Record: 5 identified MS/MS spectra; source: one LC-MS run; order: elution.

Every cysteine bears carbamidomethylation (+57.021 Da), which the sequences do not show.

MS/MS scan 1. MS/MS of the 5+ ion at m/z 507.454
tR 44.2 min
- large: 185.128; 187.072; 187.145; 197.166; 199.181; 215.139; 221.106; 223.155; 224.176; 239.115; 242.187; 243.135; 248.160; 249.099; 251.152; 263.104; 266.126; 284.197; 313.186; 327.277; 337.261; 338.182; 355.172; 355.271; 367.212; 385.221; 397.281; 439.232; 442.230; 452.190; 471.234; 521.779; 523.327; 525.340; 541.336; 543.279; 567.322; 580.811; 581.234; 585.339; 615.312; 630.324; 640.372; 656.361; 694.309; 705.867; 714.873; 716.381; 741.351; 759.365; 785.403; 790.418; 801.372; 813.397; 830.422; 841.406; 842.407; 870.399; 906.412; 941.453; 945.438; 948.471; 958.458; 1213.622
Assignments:
ion	m/z
b2-H2O	224.176
b2	242.187
y2	248.160
a3	327.277
b3-H2O	337.261
SIH internal	338.182
b3	355.271
y3-H2O	367.212
y3	385.221
SIHT internal	439.232
y8-NH3²⁺	471.234
b9²⁺	521.779
b5-H2O	523.327
b5	541.336
y5-H2O	567.322
y5	585.339
b13-H2O²⁺	705.867
b13²⁺	714.873
y6	716.381
y7-NH3	813.397
y7	830.422
y8-NH3	941.453
Candidate sequences:
1. KLLEGEESRLESGM(ox)QNMSIHTK	90%
Monoisotopic mass: 2532.2312 Da
Intensity explained: 39%
Taxon: Homo sapiens
Order not fixed by the main ion series: K1-L2, E4-G5, E6-R9, L10-G13, M14-Q15, S18-I19, T21-K22

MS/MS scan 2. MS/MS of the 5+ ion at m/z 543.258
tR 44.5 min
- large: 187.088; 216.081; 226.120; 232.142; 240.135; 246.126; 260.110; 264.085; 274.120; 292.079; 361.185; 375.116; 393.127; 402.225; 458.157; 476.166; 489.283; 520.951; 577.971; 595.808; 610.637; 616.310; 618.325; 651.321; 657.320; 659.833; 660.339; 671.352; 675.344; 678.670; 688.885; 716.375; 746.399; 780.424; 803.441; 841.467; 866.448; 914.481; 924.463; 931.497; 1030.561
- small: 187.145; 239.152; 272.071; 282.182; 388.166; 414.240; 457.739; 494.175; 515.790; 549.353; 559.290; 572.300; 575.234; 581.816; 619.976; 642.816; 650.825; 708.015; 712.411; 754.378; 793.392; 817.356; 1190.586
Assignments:
ion	m/z
y2	232.142
SW-CO internal	246.126
CV internal	260.110
a2	264.085
SW internal	274.120
b2	292.079
y3	361.185
b3-H2O	375.116
QCV internal	388.166
b3	393.127
y7²⁺	402.225
GDKL internal	414.240
y8-NH3²⁺	457.739
b4-H2O	476.166
y4	489.283
b4	494.175
y9²⁺	515.790
b5-H2O	575.234
y15³⁺	577.971
y10²⁺	595.808
y16³⁺	616.310
y5	618.325
y11-H2O²⁺	650.825
y11-NH3²⁺	651.321
y11²⁺	659.833
y11²⁺ M+1	660.339
y6	675.344
y12²⁺	716.375
y13²⁺	780.424
y7	803.441
y15²⁺	866.448
y8-NH3	914.481
y8	931.497
y9	1030.561
y10	1190.586
Candidate sequences:
1. CMTTVSWDGDKLQCVQKGEKEGR	99%
Monoisotopic mass: 2711.2466 Da
Intensity explained: 69%
Taxon: Homo sapiens
Order not fixed by the main ion series: C1-M2, V5-W7, G9-D10, G22-R23

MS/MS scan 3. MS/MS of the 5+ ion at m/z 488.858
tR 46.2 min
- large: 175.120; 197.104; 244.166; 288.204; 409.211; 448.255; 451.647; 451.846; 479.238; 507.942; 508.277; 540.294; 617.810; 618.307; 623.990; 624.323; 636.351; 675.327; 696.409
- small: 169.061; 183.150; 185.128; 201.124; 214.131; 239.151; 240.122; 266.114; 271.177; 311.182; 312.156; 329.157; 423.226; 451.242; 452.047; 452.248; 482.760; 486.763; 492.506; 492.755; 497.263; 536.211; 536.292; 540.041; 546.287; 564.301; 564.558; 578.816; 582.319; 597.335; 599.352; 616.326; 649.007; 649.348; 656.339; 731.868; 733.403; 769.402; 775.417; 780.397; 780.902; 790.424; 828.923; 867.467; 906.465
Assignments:
ion	m/z
b2-H2O	169.061
y1	175.120
b5-H2O²⁺	240.122
b3-H2O	266.114
y2-NH3	271.177
y2	288.204
PGR internal	311.182
PVD internal	312.156
DGR internal	329.157
PPVD internal	409.211
PPLD internal	423.226
y20⁵⁺	451.647
y20⁵⁺ M+1	451.846
y20⁵⁺ M+2	452.047
y20⁵⁺ M+3	452.248
b5-H2O	479.238
y13³⁺	507.942
y13³⁺ M+1	508.277
y14³⁺	546.287
y5-NH3	582.319
y10²⁺	597.335
y5	599.352
y16³⁺	616.326
PPLDGR internal	636.351
y6	696.409
Candidate sequences:
1. EGPGRPPLDGRDHFGRPPVDIR	90%
Monoisotopic mass: 2439.2520 Da
Intensity explained: 51%
Taxon: Homo sapiens
Order not fixed by the main ion series: E1-G2, P3-P6, P7-L8, G10-D12, H13-R16, P18-D20

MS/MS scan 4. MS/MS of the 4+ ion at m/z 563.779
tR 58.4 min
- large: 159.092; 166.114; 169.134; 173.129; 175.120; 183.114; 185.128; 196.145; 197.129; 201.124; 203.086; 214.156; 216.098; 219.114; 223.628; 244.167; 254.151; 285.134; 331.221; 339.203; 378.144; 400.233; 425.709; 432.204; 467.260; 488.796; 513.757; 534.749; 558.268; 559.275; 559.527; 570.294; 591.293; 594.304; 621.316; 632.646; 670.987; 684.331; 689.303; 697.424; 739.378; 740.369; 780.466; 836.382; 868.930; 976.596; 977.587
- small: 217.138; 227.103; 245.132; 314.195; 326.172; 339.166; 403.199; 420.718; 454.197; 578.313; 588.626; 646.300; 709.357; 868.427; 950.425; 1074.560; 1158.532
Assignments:
ion	m/z
imm W	159.092
y2²⁺	166.114
y1	175.120
a2	214.156
TN internal	216.098
y3²⁺	223.628
y2-NH3	314.195
y2	331.221
b3-H2O	339.166
DRK internal	400.233
b4-H2O	454.197
y8²⁺	534.749
y4-NH3	558.268
prec-H2O⁴⁺	559.275
prec-NH3⁴⁺	559.527
y9²⁺	591.293
y13³⁺	594.304
y14³⁺	632.646
y15³⁺	670.987
y10²⁺	684.331
y5-NH3	689.303
b6-NH3	739.378
y6-NH3	836.382
b7-NH3	868.427
y7-NH3	950.425
Candidate sequences:
1. QIDDRKEWLTNFMEDRR	99%
Monoisotopic mass: 2251.0804 Da
Intensity explained: 52%
Taxon: Homo sapiens
Order not fixed by the main ion series: Q1-I2, R5-E7, T10-E14

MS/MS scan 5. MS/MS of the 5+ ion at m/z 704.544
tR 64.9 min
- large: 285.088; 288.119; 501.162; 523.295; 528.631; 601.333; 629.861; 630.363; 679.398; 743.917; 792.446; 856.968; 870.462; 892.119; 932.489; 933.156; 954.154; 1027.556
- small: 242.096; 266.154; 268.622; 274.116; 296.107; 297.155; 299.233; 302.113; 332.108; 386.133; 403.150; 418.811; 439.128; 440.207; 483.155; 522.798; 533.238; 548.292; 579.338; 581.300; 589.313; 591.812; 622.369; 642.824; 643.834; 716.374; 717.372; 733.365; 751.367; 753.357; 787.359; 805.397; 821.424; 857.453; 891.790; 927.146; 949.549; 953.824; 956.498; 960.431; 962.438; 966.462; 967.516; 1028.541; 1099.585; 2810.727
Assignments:
ion	m/z
a2	274.116
TDA internal	288.119
b2	302.113
DTD internal	332.108
DTDA internal	403.150
y9²⁺	522.798
y14³⁺	528.631
y10²⁺	579.338
y5	601.333
y11²⁺	629.861
y11²⁺ M+1	630.363
y12²⁺	679.398
y13²⁺	743.917
y14²⁺	792.446
y15²⁺	856.968
y23³⁺	891.790
y24³⁺	953.824
y9-NH3	1027.556
y19²⁺	1099.585
Candidate sequences:
1. WDTDAAWGM(ox)DRVEEKEPEVTISSIRPISER	90%
Monoisotopic mass: 3517.6784 Da
Intensity explained: 50%
Taxon: Homo sapiens
Order not fixed by the main ion series: W1-D2, T3-A6, G8-R11, V12-K15, S22-R25, P26-R30

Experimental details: The sample is from Homo sapiens. Recorded for this sample: material: cultured colon cancer cells; method: Q Exactive LC-MS/MS. Peptides were produced with trypsin as the protease. Note that fragmentation was by HCD.